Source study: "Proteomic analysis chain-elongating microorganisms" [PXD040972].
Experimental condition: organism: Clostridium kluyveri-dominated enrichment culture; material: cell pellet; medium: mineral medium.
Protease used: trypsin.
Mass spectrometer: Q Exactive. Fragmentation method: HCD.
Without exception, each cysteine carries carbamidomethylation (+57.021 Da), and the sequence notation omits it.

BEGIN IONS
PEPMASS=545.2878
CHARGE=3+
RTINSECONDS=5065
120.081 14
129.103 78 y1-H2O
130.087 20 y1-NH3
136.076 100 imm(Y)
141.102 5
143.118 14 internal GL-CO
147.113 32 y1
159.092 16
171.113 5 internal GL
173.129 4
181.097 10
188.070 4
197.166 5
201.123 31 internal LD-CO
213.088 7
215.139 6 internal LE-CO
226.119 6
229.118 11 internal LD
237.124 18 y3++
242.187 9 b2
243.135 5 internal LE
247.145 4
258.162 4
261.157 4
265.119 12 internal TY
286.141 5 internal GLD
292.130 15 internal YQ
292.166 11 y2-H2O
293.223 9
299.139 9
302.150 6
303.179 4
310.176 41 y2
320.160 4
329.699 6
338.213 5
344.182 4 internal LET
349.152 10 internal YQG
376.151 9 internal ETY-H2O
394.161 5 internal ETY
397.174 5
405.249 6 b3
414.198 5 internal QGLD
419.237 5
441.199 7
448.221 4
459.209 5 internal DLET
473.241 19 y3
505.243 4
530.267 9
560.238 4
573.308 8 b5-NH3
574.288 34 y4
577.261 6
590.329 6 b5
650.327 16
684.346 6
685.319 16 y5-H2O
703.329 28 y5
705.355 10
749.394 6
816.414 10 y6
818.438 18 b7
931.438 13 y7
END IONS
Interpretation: LKYQGLDLETYYK (prob. 99%)
Error: +1.0 ppm; Precursor neutral mass: 1632.842 Da